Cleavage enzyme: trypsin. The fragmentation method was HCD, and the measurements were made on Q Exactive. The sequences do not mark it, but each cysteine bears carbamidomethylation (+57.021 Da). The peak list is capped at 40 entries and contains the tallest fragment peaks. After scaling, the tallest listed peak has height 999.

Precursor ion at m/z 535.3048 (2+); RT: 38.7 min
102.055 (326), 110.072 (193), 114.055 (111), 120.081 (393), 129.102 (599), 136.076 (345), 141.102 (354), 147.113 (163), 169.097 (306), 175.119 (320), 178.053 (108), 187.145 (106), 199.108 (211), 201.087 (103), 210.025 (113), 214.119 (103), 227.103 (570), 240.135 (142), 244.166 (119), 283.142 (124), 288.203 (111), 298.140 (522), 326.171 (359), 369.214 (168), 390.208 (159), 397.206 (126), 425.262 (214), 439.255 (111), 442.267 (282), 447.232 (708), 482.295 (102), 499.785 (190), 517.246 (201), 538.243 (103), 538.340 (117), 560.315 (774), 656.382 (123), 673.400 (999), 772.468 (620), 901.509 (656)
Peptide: APEVLLGSQR - 0.99
PTMs: none; Elemental formula: C46H80N14O15; Calculated monoisotopic mass: 1068.5928 Da; Precursor error: +2.1 ppm; Cleavages seen: 8 of 9; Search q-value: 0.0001; Observed mass: 1068.595 Da; Order not shown by the fragments: S8-Q9
Interpreted peaks:
175.119: y1
390.208: y3
447.232: y4
560.315: y5
673.400: y6
772.468: y7
901.509: y8
499.785: y9²⁺
169.097: b2
298.140: b3
397.206: b4
141.102: a2
369.214: a4
199.108: int PE-CO
227.103: int PE
326.171: int PEV
439.255: int PEVL
102.055: E immonium